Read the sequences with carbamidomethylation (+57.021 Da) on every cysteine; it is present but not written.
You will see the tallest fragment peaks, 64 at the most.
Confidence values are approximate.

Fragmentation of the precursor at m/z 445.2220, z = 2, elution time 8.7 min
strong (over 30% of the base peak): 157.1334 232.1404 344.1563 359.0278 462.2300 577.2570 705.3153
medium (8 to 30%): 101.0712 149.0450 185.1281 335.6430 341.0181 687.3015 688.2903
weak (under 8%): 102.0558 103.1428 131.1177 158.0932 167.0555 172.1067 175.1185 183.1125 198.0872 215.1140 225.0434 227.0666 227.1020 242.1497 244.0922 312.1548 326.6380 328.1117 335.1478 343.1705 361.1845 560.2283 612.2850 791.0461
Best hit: ALQDTEGR - 0.99
Modified residues: none
Theoretical neutral mass: 888.4301 Da
Intensity explained: 73%
Cleavages seen: 6 of 7
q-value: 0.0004
Neutral mass: 888.429 Da
Order not shown by the fragments: A1-L2
Fragment assignments:
157.1334 → a2
577.2570 → y5
344.1563 → y3-NH3
705.3153 → y6
232.1404 → y2
462.2300 → y4
688.2903 → y6-NH3
101.0712 → imm Q
185.1281 → b2
687.3015 → y6-H2O
361.1845 → y3
175.1185 → y1
242.1497 → internal LQ
343.1705 → y3-H2O
215.1140 → y2-NH3
244.0922 → internal QD
560.2283 → y5-NH3
102.0558 → imm E
158.0932 → y1-NH3

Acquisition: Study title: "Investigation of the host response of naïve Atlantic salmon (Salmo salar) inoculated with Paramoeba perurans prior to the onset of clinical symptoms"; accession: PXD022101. Organism(s): Salmo salar. Proteolysis was carried out with trypsin. Note that the data were acquired on Q Exactive with HCD fragmentation.